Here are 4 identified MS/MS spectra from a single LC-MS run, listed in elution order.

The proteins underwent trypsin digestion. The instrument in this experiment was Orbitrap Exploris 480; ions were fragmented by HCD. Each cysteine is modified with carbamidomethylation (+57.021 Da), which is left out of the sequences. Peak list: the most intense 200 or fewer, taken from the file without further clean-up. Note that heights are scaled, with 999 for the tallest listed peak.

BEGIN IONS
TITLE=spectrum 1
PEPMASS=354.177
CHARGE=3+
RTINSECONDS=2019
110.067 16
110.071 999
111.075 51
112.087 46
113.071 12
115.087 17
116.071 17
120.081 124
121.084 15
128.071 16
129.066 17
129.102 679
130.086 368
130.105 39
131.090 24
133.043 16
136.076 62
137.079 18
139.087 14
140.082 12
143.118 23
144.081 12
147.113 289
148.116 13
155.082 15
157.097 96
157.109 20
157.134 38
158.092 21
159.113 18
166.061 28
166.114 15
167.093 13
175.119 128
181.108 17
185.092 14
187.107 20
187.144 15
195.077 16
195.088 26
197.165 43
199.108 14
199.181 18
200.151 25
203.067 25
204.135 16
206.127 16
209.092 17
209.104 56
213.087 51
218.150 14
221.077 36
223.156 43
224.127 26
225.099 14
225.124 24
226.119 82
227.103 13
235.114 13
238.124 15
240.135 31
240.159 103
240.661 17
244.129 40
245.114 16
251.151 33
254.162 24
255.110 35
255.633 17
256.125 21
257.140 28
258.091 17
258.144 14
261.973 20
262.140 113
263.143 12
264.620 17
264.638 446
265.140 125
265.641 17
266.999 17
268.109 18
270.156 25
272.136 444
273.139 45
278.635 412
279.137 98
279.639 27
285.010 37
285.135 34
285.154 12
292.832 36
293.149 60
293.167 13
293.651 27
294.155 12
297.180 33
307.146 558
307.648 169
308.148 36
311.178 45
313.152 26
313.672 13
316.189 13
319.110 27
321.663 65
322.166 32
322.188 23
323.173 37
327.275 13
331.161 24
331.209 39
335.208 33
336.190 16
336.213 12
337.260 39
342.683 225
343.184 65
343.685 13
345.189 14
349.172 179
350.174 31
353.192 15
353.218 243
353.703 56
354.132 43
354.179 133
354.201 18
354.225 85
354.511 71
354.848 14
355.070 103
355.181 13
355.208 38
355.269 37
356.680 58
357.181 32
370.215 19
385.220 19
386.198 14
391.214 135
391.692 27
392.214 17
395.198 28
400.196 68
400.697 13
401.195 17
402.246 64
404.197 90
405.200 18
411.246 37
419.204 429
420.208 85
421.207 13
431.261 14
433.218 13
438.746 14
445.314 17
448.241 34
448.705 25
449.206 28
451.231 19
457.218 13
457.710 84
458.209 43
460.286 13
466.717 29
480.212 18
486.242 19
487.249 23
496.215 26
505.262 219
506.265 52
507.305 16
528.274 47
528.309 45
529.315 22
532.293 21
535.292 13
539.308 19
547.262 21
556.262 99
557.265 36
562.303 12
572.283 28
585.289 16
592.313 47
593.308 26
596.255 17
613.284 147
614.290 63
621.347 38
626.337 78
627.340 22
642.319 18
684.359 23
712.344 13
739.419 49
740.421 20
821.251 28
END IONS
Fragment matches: y1 = 147.113; y2 = 262.140; y3 = 349.172; y4 = 448.241; y5 = 505.262; y6 = 642.319; y6²⁺ = 321.663; y7²⁺ = 395.198; b2 = 272.136; b3 = 419.204; b4 = 556.262; b4²⁺ = 278.635; b5 = 613.284; b5²⁺ = 307.146; b6²⁺ = 356.680; b7²⁺ = 400.196; b8²⁺ = 457.710; y1-H2O = 129.102; y1-NH3 = 130.086; y2-H2O = 244.129; y2-NH3 = 245.114; y3-H2O = 331.161; y5-H2O = 487.249; y6-NH3²⁺ = 313.152; b2-NH3 = 255.110; b3-H2O = 401.195; b5-NH3 = 596.255; b8-H2O²⁺ = 448.705; a3 = 391.214; a5 = 585.289; p³⁺ = 354.179; internal GV = 157.097; internal VS-CO = 159.113; internal HG-CO = 167.093; internal VS = 187.107; internal HG = 195.088; internal SD = 203.067; internal FH-CO = 257.140; internal FH = 285.135; internal HGV = 294.155; imm(H) = 110.071; imm(R-NH3) = 112.087; imm(F) = 120.081; imm(H) M+1 = 111.075; imm(F) M+1 = 121.084; y1-H2O M+1 = 130.105; y1-NH3 M+1 = 131.090; y1 M+1 = 148.116; y2 M+1 = 263.143; b2 M+1 = 273.139; b4²⁺ M+1 = 279.137; b4²⁺ M+2 = 279.639; b5²⁺ M+1 = 307.648; b5²⁺ M+2 = 308.148; y6²⁺ M+1 = 322.166; y3 M+1 = 350.174; p³⁺ M+1 = 354.511; p³⁺ M+2 = 354.848; p³⁺ M+3 = 355.181; b6²⁺ M+1 = 357.181; a3 M+1 = 392.214; b7²⁺ M+1 = 400.697; b3 M+1 = 420.208; b3 M+2 = 421.207; b8-H2O²⁺ M+1 = 449.206; b8²⁺ M+1 = 458.209; y5 M+1 = 506.265; b4 M+1 = 557.265; b5 M+1 = 614.290
Likeliest peptide: RDFHGVSDK
Assignment confidence: very high

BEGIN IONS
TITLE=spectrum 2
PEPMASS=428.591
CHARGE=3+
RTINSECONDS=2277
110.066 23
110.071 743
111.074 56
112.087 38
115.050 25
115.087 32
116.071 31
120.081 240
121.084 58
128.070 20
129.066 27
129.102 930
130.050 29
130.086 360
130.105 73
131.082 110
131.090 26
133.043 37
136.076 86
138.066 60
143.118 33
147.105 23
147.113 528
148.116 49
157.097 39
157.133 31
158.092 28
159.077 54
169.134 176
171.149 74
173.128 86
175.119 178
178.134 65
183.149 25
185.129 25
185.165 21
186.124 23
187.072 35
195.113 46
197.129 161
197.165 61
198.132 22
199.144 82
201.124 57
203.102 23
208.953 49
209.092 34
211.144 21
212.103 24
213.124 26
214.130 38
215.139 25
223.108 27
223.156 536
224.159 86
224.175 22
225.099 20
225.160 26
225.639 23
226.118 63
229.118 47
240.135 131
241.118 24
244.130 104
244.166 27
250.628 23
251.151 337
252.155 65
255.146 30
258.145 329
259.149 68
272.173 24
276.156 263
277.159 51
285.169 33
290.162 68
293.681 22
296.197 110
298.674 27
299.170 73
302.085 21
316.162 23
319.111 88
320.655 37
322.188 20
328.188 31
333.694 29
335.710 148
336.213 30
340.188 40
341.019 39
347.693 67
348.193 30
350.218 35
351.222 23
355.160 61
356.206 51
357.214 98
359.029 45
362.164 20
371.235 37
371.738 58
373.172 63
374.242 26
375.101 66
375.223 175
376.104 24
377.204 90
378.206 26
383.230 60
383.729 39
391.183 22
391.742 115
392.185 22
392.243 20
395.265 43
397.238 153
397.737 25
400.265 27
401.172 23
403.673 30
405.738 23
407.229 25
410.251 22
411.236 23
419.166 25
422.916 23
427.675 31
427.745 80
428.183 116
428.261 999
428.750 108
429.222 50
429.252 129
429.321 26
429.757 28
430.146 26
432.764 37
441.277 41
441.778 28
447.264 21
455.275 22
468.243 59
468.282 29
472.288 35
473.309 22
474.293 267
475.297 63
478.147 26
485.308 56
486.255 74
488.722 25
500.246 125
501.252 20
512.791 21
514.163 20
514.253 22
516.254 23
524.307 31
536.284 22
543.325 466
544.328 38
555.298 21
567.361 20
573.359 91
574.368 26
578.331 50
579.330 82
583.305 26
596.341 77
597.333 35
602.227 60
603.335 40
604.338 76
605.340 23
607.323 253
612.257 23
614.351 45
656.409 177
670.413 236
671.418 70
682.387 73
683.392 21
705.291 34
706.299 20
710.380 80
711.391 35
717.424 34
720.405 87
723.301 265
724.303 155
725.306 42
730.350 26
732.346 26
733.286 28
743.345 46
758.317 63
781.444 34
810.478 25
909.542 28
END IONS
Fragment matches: y1 = 147.113; y2 = 276.156; y3 = 375.223; y4 = 474.293; y5 = 573.359; y6 = 670.413; y6²⁺ = 335.710; y10²⁺ = 578.331; b3 = 357.214; b4 = 485.308; b5 = 614.351; b6²⁺ = 356.206; b7 = 810.478; b7²⁺ = 405.738; b8 = 909.542; b8²⁺ = 455.275; y1-H2O = 129.102; y1-NH3 = 130.086; y2-H2O = 258.145; y7-H2O = 781.444; y9-H2O²⁺ = 512.791; b2-H2O = 224.175; b3-NH3 = 340.188; b4-NH3 = 468.282; b5-H2O = 596.341; b5-H2O²⁺ = 298.674; b5-NH3²⁺ = 299.170; b6-NH3²⁺ = 347.693; p-NH3³⁺ = 422.916; internal PVV = 296.197; internal VVQ(deam) = 328.188; internal DKE-H2O = 355.160; internal DKE = 373.172; internal PVVV = 395.265; internal IDKE = 486.255; internal PVVVQ(deam) = 524.307; y1-H2O M+1 = 130.105; y1-NH3 M+1 = 131.090; y1 M+1 = 148.116; y2-H2O M+1 = 259.149; y2 M+1 = 277.159; y6²⁺ M+1 = 336.213; b6-NH3²⁺ M+1 = 348.193; y4 M+1 = 475.297; y5 M+1 = 574.368; y6 M+1 = 671.418
Likeliest peptide: KIDKEPVVVQ(deam)K
Assignment confidence: very high

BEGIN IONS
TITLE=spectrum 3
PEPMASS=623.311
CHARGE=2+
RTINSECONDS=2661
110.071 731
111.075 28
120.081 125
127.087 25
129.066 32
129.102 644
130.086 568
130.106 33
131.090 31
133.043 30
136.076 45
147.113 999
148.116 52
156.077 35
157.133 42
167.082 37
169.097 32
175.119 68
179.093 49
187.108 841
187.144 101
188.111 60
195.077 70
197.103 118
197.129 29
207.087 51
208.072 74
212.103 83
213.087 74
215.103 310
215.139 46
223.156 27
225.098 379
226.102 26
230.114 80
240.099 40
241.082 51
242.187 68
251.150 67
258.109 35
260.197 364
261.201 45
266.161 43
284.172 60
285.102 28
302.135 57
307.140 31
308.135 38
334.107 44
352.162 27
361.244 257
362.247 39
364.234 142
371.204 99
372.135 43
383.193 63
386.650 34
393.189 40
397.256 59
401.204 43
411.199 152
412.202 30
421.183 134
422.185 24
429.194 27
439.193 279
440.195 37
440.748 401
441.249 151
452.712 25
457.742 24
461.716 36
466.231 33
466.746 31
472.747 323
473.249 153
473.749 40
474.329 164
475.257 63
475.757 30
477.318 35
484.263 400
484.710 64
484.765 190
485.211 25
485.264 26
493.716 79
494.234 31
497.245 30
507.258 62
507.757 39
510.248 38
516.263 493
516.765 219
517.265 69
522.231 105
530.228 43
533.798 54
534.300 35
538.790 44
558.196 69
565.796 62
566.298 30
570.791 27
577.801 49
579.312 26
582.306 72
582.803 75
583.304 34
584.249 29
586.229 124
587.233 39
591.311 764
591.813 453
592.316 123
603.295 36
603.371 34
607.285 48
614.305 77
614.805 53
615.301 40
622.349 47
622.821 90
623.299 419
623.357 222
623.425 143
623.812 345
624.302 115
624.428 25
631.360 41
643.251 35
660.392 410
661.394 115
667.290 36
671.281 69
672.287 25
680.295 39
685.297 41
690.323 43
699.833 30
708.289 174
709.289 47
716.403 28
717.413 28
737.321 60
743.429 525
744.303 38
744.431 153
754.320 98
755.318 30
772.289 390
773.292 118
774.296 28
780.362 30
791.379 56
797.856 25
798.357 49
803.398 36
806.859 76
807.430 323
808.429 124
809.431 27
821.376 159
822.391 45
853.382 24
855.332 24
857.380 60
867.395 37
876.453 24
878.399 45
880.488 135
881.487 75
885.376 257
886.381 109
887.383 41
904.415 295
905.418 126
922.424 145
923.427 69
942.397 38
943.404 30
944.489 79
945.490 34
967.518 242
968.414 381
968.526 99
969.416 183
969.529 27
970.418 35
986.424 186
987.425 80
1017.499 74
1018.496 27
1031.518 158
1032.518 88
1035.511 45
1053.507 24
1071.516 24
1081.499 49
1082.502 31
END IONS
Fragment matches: y1 = 147.113; y2 = 260.197; y3 = 361.244; y4 = 474.329; y5 = 603.371; y6 = 660.392; y7 = 807.430; y8 = 944.489; y8²⁺ = 472.747; y9 = 1031.518; y9²⁺ = 516.263; y10²⁺ = 565.796; b2 = 215.103; b3 = 302.135; b4 = 439.193; b5 = 586.229; b6 = 643.251; b7 = 772.289; b7²⁺ = 386.650; b8 = 885.376; b9 = 986.424; b9²⁺ = 493.716; y1-H2O = 129.102; y1-NH3 = 130.086; y2-H2O = 242.187; y7-CH4SO = 743.429; y8-CH4SO = 880.488; y8-CH4SO²⁺ = 440.748; y9-CH4SO = 967.518; y9-CH4SO²⁺ = 484.263; y9-H2O²⁺ = 507.258; y10-CH4SO²⁺ = 533.798; b4-H2O = 421.183; b5-CH4SO = 522.231; b8-CH4SO = 821.376; b9-CH4SO = 922.424; b9-H2O = 968.414; b9-H2O²⁺ = 484.710; b10-CH4SO = 1035.511; b10-H2O = 1081.499; a2 = 187.108; a4 = 411.199; a7 = 744.303; a8 = 857.380; p-CH4SO²⁺ = 591.311; p-H2O²⁺ = 614.305; internal IT-CO = 187.144; internal SH-CO = 197.103; internal IT-H2O = 197.129; internal SH-H2O = 207.087; internal IT = 215.139; internal SH = 225.098; internal HM(ox) = 285.102; internal M(ox)GE = 334.107; internal SHM(ox) = 372.135; internal GEIT = 401.204; imm(H) = 110.071; imm(H) M+1 = 111.075; y1-H2O M+1 = 130.106; y1-NH3 M+1 = 131.090; y1 M+1 = 148.116; a2 M+1 = 188.111; internal SH M+1 = 226.102; y2 M+1 = 261.201; y3 M+1 = 362.247; a4 M+1 = 412.202; b4-H2O M+1 = 422.185; b4 M+1 = 440.195; y8-CH4SO²⁺ M+1 = 441.249; y8²⁺ M+1 = 473.249; y8²⁺ M+2 = 473.749; y9-CH4SO²⁺ M+1 = 484.765; b9-H2O²⁺ M+1 = 485.211; y9-CH4SO²⁺ M+2 = 485.264; y9-H2O²⁺ M+1 = 507.757; y9²⁺ M+1 = 516.765; y9²⁺ M+2 = 517.265; y10-CH4SO²⁺ M+1 = 534.300; y10²⁺ M+1 = 566.298; b5 M+1 = 587.233; p-CH4SO²⁺ M+1 = 591.813; p-CH4SO²⁺ M+2 = 592.316; p-H2O²⁺ M+1 = 614.805; p-H2O²⁺ M+2 = 615.301; y6 M+1 = 661.394; y7-CH4SO M+1 = 744.431; b7 M+1 = 773.292; b7 M+2 = 774.296; y7 M+1 = 808.429; y7 M+2 = 809.431; y8-CH4SO M+1 = 881.487; b8 M+1 = 886.381; b8 M+2 = 887.383; b9-CH4SO M+1 = 923.427; y8 M+1 = 945.490; y9-CH4SO M+1 = 968.526; b9-H2O M+1 = 969.416; y9-CH4SO M+2 = 969.529; b9-H2O M+2 = 970.418; b9 M+1 = 987.425; y9 M+1 = 1032.518; b10-H2O M+1 = 1082.502
Likeliest peptide: DVSHM(ox)GEITIK
Assignment confidence: very high

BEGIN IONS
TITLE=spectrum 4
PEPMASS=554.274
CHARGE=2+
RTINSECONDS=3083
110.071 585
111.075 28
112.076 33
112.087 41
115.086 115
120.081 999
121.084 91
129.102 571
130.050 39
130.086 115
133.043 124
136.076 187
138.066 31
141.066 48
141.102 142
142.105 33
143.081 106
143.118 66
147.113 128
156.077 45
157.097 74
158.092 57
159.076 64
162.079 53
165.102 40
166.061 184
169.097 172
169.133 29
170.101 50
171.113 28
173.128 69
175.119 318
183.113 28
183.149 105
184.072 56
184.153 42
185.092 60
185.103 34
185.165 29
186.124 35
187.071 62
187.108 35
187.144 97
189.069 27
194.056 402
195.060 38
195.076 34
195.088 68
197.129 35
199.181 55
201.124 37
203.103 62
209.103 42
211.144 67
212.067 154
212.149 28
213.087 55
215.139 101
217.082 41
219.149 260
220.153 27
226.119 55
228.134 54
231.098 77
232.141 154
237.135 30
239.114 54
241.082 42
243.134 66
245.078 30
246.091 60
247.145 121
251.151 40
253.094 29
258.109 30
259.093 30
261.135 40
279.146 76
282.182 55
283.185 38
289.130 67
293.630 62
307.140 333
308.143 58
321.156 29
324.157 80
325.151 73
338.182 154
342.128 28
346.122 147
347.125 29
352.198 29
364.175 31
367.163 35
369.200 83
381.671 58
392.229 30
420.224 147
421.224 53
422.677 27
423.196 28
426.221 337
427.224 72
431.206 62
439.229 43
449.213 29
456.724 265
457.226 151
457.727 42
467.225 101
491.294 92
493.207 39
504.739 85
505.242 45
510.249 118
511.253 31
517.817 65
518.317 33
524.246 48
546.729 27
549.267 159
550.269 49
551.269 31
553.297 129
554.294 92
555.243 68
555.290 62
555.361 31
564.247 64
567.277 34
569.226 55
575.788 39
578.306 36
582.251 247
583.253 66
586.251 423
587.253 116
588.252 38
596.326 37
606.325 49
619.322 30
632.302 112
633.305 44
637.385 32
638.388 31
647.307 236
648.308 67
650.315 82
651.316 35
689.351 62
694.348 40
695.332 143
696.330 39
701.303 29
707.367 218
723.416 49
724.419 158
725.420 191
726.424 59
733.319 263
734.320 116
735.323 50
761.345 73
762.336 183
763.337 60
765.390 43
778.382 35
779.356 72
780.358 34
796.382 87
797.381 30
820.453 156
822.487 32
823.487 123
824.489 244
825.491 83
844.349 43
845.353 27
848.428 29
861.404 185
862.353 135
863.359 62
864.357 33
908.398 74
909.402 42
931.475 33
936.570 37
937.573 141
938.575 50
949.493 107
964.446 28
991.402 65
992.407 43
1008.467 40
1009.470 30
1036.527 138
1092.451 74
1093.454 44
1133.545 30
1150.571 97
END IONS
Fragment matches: y1 = 175.119; y4 = 510.249; y5 = 647.307; y5²⁺ = 324.157; y6 = 762.336; y6²⁺ = 381.671; y7 = 861.404; y7²⁺ = 431.206; y8 = 1008.467; y8²⁺ = 504.739; b2 = 247.145; y1-NH3 = 158.092; y2-NH3 = 289.130; a2 = 219.149; imm(H) = 110.071; imm(R-NH3) = 112.087; imm(F) = 120.081; imm(H) M+1 = 111.075; imm(F) M+1 = 121.084; a2 M+1 = 220.153; y8²⁺ M+1 = 505.242; y4 M+1 = 511.253; y5 M+1 = 648.308; y6 M+1 = 763.337; y8 M+1 = 1009.470
Likeliest peptide: VFVDHGFMR
Assignment confidence: high